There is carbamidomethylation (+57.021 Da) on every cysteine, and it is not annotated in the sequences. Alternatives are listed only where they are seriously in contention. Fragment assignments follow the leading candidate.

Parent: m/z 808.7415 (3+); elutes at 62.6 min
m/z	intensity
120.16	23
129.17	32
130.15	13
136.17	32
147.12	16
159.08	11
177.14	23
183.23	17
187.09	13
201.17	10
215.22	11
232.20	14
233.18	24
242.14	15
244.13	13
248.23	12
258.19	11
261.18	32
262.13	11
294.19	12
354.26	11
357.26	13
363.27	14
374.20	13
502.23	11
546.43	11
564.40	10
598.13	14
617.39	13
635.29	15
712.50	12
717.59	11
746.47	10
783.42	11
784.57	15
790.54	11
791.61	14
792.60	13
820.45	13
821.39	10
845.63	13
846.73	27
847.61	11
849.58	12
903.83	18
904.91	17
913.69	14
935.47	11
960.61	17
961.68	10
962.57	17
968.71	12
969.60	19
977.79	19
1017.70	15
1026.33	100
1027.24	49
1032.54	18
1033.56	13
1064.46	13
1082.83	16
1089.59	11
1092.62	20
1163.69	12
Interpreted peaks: y1 = 147.12, y2 = 248.23, y5 = 546.43, y6 = 617.39, y7 = 746.47, y9 = 960.61, y10 = 1089.59, y15++ = 846.73, y17++ = 977.79, y18++ = 1026.33, y19++ = 1082.83, b2 = 261.18, b3 = 374.20, b7 = 820.45, b13++ = 783.42, b18++ = 1032.54, y1-H2O = 129.17, a2 = 233.18, b17++ or y17-H2O++ = 968.71, imm F = 120.16, imm Y = 136.17, y9 13C = 961.68
Candidate: YPIPFDSRPFDETIEAGQITK
Est. probability: 99%
PTMs: none | Molecular formula: C111H166N26O35 | Mass error: +0.7 ppm | Matched intensity: 44% | Bonds covered: 14 of 20 | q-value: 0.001 | Organism: Exaiptasia diaphana | Neutral mass: 2423.203 Da | Order taken from the database: Y1-P2, F5-D6, R8-D11, G17-Q18

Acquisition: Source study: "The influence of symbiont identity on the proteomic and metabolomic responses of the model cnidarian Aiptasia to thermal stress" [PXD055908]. The biological source of the sample is Exaiptasia diaphana. Recorded for this sample: material: host tissue fraction (symbionts removed). Digested with trypsin. Spectra from Orbitrap Fusion Lumos, fragmentation method HCD. Fragment masses are of low resolution, good to about 0.5 m/z.